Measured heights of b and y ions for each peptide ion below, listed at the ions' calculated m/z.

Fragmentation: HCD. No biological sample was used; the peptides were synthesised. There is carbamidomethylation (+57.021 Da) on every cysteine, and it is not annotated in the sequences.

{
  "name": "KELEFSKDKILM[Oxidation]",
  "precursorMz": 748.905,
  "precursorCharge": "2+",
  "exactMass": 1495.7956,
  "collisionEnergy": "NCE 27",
  "mz_values": [166.053, 258.145, 279.137, 392.221, 500.271, 520.316, 553.298, 609.840, 620.336, 635.343, 647.340, 666.382, 684.858, 734.372, 763.438, 850.470, 862.467, 977.494, 997.539, 1105.589, 1126.581, 1218.673, 1239.665, 1331.757, 1368.708],
  "intensity_values": [74, 5, 100, 4, 17, 7, 9, 30, 24, 17, 9, 98, 26, 6, 11, 26, 6, 11, 33, 16, 13, 28, 21, 14, 8],
  "annotation": ["y1", "b2", "y2", "y3", "b4", "y4", "b9^2", "b10^2", "y10^2", "y5", "b5", "b11^2", "y11^2", "b6", "y6", "y7", "b7", "b8", "y8", "b9", "y9", "b10", "y10", "b11", "y11"]
}

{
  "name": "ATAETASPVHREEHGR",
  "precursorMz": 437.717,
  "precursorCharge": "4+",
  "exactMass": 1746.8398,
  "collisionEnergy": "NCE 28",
  "mz_values": [173.092, 372.860, 401.871, 425.550, 459.232, 460.726, 502.247, 510.260, 525.926, 558.786, 602.302, 637.821, 688.345, 752.866],
  "intensity_values": [65, 24, 14, 6, 26, 20, 17, 7, 16, 75, 66, 51, 100, 22],
  "annotation": ["b2", "y9^3", "y10^3", "y11^3", "y12^3", "y7^2", "y13^3", "y8^2", "y14^3", "y9^2", "y10^2", "y11^2", "y12^2", "y13^2"]
}

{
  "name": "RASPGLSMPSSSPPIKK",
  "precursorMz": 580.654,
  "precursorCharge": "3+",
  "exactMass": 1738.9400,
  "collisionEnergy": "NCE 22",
  "mz_values": [147.113, 275.208, 291.672, 291.702, 315.178, 335.188, 378.734, 400.708, 449.234, 469.252, 470.777, 485.345, 492.750, 536.297, 579.813, 582.336, 582.397, 669.368, 676.835, 713.392, 733.377, 756.461, 756.908, 797.424, 800.408, 843.493, 940.546, 984.493, 1071.587, 1158.557],
  "intensity_values": [3, 2, 1, 2, 1, 10, 1, 3, 2, 2, 100, 1, 1, 10, 6, 6, 6, 34, 1, 1, 2, 5, 1, 1, 47, 8, 45, 1, 1, 2],
  "annotation": ["y1", "y2", "b6^2", "y5^2", "b3", "b7^2", "y7^2", "b8^2", "b9^2", "b5", "y9^2", "y4", "b10^2", "y10^2", "y11^2", "b6", "y5", "b7", "b14^2", "y14^2", "b15^2", "y7", "y15^2", "b16^2", "b8", "y8", "y9", "b10", "y10", "b12"]
}